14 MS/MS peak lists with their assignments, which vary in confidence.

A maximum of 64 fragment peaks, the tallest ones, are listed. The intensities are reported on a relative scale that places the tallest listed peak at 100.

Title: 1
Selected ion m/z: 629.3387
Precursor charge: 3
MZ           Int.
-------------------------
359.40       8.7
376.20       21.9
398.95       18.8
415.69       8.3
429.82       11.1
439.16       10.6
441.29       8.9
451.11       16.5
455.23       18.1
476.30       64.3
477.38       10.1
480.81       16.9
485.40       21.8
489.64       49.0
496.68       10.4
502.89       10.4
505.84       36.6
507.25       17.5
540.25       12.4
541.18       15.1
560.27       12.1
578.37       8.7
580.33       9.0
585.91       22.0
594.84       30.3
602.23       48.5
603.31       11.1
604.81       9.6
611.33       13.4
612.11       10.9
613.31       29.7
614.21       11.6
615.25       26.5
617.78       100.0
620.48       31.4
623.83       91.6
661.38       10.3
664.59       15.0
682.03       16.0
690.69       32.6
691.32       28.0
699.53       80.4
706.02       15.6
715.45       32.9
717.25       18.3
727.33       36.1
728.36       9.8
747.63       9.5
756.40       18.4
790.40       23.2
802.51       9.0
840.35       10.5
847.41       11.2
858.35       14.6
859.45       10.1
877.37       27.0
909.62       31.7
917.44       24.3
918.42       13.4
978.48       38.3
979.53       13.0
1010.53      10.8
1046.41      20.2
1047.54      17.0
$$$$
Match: [TMT6plex]-C[Carbamidomethyl]LVISDELNHTSIR, firm, 99%
Share of listed intensity explained: 28%
Annotated peaks: 476.30 (y4), 477.38 (y4+i), 485.40 (y8^2), 580.33 (b8^2), 602.23 (b3), 603.31 (b3+i), 613.31 (y5), 614.21 (y5+i), 706.02 (b10^2), 715.45 (b4), 727.33 (y6), 728.36 (y6+i), 756.40 (b11^2), 802.51 (b5), 840.35 (y7), 917.44 (b6), 918.42 (b6+i), 1046.41 (b7), 1047.54 (b7+i)

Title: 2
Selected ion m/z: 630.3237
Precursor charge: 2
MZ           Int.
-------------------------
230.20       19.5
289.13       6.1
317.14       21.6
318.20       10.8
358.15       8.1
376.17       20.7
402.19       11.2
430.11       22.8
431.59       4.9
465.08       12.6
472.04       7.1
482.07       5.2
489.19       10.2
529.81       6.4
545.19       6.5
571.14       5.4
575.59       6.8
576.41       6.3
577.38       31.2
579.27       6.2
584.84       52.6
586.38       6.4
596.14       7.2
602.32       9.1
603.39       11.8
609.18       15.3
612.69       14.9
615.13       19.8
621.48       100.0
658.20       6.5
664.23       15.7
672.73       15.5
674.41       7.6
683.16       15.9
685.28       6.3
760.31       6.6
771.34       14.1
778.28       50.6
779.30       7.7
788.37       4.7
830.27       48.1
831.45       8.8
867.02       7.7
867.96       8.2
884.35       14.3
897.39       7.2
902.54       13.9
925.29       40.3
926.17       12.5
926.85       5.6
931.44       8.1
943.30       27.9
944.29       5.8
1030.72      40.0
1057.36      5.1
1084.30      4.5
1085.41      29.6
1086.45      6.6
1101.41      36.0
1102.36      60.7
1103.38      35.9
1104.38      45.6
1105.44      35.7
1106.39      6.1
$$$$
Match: [TMT6plex]-SIFSNFC[Carbamidomethyl]R, firm, 99%
Share of listed intensity explained: 45%
Annotated peaks: 289.13 (a1), 317.14 (b1), 402.19 (a2), 430.11 (b2), 465.08 (y3-17), 472.04 (y7^2), 482.07 (y3), 577.38 (b3), 596.14 (y4), 621.48 (precursor-18^2), 664.23 (b4), 683.16 (y5), 760.31 (b5-18), 778.28 (b5), 779.30 (b5+i), 830.27 (y6), 831.45 (y6+i), 897.39 (a6), 925.29 (b6), 926.17 (b6+i), 943.30 (y7), 944.29 (y7+i), 1057.36 (a7), 1085.41 (b7), 1086.45 (b7+i)

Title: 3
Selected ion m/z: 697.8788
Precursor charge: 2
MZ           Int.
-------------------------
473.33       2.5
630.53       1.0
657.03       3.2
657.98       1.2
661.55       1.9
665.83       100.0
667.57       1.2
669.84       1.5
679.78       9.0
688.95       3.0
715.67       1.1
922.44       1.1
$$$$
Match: no reliable match

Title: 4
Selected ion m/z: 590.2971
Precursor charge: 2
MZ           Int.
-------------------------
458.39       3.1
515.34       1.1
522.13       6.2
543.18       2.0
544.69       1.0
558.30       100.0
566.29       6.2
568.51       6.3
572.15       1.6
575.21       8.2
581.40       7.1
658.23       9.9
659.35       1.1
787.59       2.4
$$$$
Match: no confident match

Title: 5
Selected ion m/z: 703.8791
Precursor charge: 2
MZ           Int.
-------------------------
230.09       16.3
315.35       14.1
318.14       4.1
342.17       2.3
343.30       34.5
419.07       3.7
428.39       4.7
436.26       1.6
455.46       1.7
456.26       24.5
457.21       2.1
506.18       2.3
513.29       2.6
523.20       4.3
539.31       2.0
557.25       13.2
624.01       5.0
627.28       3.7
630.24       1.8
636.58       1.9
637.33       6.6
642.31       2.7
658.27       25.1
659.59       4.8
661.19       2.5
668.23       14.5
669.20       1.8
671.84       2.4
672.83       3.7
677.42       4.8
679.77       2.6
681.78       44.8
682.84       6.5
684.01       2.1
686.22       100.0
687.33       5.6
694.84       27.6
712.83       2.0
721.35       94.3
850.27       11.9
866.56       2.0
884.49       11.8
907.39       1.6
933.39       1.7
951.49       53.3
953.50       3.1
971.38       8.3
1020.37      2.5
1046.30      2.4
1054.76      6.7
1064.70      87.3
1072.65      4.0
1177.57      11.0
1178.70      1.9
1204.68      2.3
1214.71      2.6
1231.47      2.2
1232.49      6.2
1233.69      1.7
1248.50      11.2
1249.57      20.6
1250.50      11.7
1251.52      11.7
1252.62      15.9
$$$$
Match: [TMT6plex]-IITEPTSTC[Carbamidomethyl]R, firm, 99%
Share of listed intensity explained: 73%
Annotated peaks: 315.35 (a1), 318.14 (y2-17), 343.30 (b1), 419.07 (y3-17), 428.39 (a2), 436.26 (y3), 456.26 (b2), 457.21 (b2+i), 506.18 (y4-17), 523.20 (y4), 539.31 (b3-18), 557.25 (b3), 658.27 (a4), 668.23 (b4-18), 669.20 (b4-18+i), 686.22 (b4), 687.33 (b4+i), 694.84 (precursor-18^2), 721.35 (y6), 850.27 (y7), 866.56 (b6-18), 884.49 (b6), 933.39 (y8-18), 951.49 (y8), 953.50 (b7-18), 971.38 (b7), 1046.30 (y9-18), 1064.70 (y9), 1072.65 (b8), 1204.68 (a9), 1214.71 (b9-18), 1232.49 (b9), 1233.69 (b9+i)

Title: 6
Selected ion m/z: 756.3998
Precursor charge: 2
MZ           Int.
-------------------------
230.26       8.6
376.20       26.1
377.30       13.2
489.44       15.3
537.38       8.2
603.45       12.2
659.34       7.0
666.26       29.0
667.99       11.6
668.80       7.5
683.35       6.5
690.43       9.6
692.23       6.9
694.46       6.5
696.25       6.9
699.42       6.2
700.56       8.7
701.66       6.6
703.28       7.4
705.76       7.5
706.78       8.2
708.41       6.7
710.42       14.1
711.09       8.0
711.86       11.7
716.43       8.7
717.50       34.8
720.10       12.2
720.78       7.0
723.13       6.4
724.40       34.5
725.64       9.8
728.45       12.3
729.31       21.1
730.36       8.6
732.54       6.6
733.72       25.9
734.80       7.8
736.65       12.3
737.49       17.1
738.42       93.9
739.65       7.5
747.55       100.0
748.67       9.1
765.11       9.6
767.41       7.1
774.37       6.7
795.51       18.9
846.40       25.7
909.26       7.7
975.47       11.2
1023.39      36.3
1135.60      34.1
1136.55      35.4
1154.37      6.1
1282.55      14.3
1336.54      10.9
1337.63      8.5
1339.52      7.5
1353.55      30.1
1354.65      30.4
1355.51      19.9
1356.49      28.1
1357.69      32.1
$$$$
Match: [TMT6plex]-FC[Carbamidomethyl]EENNIK[TMT6plex], firm, 99%
Share of listed intensity explained: 38%
Annotated peaks: 376.20 (y1), 489.44 (y2), 537.38 (b2), 603.45 (y3), 666.26 (b3), 699.42 (y4-18), 717.50 (y4), 747.55 (precursor-18^2), 767.41 (a4), 795.51 (b4), 846.40 (y5), 909.26 (b5), 975.47 (y6), 1023.39 (b6), 1135.60 (y7), 1136.55 (b7)

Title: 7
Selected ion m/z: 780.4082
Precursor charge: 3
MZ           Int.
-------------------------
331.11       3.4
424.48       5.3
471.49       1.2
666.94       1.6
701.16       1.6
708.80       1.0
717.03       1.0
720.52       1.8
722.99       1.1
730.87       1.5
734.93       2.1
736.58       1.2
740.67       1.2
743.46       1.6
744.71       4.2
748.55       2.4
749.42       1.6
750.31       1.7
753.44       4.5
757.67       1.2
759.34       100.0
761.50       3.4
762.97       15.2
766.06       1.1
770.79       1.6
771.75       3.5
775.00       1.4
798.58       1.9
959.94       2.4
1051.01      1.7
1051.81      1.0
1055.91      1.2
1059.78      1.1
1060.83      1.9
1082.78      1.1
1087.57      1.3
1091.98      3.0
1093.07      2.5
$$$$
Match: unknown

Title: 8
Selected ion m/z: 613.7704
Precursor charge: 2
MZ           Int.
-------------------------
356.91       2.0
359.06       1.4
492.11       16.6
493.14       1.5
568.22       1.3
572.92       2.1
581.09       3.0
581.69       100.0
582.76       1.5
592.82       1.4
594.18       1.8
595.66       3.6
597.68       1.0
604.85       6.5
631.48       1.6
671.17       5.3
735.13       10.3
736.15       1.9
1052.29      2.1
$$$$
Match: unknown

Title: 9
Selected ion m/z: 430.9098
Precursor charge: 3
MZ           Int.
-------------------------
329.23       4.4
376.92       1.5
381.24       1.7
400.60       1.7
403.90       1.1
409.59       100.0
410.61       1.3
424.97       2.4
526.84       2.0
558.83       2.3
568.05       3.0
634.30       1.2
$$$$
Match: none found

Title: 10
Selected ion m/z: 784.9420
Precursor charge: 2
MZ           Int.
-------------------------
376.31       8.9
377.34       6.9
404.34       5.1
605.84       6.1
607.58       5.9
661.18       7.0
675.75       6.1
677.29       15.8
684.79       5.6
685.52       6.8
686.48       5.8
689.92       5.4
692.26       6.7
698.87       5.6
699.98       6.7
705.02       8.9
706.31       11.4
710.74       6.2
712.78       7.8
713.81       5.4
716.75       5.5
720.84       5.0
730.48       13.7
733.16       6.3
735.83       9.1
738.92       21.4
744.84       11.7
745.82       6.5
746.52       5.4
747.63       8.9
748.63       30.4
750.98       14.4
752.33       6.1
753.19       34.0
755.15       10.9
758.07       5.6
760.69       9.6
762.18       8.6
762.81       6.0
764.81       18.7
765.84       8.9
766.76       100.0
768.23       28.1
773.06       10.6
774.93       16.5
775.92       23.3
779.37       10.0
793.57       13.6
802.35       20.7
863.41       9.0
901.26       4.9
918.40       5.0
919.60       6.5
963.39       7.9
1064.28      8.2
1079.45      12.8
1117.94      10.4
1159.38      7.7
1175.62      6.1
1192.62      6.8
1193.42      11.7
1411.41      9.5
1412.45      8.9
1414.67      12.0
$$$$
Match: none found

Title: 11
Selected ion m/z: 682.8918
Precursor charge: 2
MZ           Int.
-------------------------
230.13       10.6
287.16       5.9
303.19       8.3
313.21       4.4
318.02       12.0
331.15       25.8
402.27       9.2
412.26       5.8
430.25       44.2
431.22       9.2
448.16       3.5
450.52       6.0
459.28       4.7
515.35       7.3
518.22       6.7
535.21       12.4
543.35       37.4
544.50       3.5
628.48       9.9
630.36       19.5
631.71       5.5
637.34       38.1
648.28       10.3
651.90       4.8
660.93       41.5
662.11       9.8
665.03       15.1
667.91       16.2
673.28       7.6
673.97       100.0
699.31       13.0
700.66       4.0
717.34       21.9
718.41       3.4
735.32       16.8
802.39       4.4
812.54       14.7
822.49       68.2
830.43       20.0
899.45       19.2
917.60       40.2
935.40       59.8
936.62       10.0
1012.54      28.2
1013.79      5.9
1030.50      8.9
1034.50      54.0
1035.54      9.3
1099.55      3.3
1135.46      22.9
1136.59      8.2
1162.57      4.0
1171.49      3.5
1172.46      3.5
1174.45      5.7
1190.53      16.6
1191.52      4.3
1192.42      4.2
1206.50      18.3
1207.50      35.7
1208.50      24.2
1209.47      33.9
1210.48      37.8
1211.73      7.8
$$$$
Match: [TMT6plex]-TVISSLSLC[Carbamidomethyl]R, firm, 99%
Share of listed intensity explained: 64%
Annotated peaks: 303.19 (a1), 318.02 (y2-17), 331.15 (b1), 402.27 (a2), 412.26 (b2-18), 430.25 (b2), 431.22 (b2+i), 448.16 (y3), 515.35 (a3), 518.22 (y4-17), 535.21 (y4), 543.35 (b3), 544.50 (b3+i), 630.36 (b4), 648.28 (y5), 673.97 (precursor-18^2), 699.31 (b5-18), 717.34 (b5), 718.41 (b5+i), 735.32 (y6), 802.39 (a6), 812.54 (b6-18), 822.49 (y7), 830.43 (b6), 899.45 (b7-18), 917.60 (b7), 935.40 (y8), 1012.54 (b8-18), 1030.50 (b8), 1034.50 (y9), 1035.54 (y9+i), 1162.57 (a9), 1172.46 (b9-18), 1190.53 (b9), 1191.52 (b9+i)

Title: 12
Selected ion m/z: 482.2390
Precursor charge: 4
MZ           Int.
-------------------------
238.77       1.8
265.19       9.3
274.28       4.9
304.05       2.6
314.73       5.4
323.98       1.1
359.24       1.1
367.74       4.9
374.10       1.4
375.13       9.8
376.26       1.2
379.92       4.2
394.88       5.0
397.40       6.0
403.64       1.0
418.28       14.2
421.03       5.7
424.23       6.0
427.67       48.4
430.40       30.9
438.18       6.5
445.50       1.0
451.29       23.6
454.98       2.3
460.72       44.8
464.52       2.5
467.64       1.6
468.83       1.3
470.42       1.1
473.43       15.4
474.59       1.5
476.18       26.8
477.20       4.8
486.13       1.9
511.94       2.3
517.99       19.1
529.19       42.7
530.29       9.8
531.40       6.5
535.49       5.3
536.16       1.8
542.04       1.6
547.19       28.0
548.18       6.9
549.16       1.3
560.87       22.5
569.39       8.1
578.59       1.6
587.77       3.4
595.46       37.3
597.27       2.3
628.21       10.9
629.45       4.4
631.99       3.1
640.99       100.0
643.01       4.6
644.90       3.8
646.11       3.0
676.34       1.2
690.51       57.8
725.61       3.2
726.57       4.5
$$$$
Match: [TMT6plex]-ETHHISGEC[Carbamidomethyl]VATAER, firm, 99%
Share of listed intensity explained: 57%
Annotated peaks: 304.05 (y2), 375.13 (y3), 376.26 (y3+i), 427.67 (b9^3), 460.72 (b10^3), 476.18 (y4), 477.20 (y4+i), 517.99 (b12^3), 547.19 (y5), 548.18 (y5+i), 560.87 (b8^2), 569.39 (a3), 597.27 (b3), 628.21 (y6-18), 640.99 (b9^2), 690.51 (b10^2)

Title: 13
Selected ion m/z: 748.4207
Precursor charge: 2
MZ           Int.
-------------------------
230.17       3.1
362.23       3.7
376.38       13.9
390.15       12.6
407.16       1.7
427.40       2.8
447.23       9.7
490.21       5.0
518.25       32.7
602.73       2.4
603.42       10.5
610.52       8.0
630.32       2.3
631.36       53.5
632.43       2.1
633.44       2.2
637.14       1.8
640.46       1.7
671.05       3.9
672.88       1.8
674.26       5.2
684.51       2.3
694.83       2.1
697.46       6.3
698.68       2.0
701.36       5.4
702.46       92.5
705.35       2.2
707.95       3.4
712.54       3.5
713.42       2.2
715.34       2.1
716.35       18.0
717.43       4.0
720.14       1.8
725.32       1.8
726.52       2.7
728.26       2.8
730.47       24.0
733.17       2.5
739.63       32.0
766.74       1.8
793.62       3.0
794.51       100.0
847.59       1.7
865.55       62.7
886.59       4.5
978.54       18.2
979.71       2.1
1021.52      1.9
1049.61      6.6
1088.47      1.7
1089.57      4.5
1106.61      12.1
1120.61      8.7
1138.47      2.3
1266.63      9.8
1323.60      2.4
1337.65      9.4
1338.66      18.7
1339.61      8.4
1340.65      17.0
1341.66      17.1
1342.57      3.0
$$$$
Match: [TMT6plex]-C[Carbamidomethyl]QIAPSYAK[TMT6plex], firm, 99%
Share of listed intensity explained: 71%
Annotated peaks: 362.23 (a1), 376.38 (y1), 390.15 (b1), 447.23 (y2), 490.21 (a2), 518.25 (b2), 603.42 (a3), 610.52 (y3), 631.36 (b3), 632.43 (b3+i), 684.51 (b4-18), 697.46 (y4), 702.46 (b4), 739.63 (precursor-18^2), 794.51 (y5), 847.59 (y6-18), 865.55 (y6), 886.59 (b6), 978.54 (y7), 979.71 (y7+i), 1049.61 (b7), 1089.57 (y8-17), 1106.61 (y8), 1120.61 (b8)

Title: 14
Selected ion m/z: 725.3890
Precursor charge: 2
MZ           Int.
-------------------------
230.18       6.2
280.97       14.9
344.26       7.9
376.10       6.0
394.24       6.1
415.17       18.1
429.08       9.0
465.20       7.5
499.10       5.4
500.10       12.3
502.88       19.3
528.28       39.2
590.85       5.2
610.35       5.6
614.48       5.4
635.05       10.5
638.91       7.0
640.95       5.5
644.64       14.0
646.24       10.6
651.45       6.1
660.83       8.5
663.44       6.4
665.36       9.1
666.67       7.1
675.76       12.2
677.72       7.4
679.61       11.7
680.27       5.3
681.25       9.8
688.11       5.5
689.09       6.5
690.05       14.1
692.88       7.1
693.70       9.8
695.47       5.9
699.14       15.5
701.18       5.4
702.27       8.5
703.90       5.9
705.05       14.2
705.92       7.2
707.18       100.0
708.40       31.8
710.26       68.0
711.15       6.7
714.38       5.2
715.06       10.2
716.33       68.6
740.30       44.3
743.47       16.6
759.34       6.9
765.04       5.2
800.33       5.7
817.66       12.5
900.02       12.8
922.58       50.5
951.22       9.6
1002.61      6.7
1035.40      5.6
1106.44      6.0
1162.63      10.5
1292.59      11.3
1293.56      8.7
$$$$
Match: [TMT6plex]-NAIPDYVC[Carbamidomethyl]LR, firm, 99%
Share of listed intensity explained: 38%
Annotated peaks: 344.26 (b1), 415.17 (b2), 500.10 (a3), 528.28 (b3), 710.26 (y5), 711.15 (y5+i), 716.33 (precursor-18^2), 740.30 (b5), 922.58 (y7), 1002.61 (b7), 1035.40 (y8), 1106.44 (y9), 1162.63 (b8)

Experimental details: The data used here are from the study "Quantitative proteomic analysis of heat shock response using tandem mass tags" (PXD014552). Sample species: Saccharomyces cerevisiae. Yeast proteome changes during the heat shock response were quantified with TMT 2-plex labelling to assess the precision of peptide-level quantitation using multinotch MS3. Each labelled mix combines two conditions, was fractionated by basic-pH reversed-phase chromatography, and was analysed as a series of fractions; three such experiments were run. Fragment tolerance: 0.5 m/z.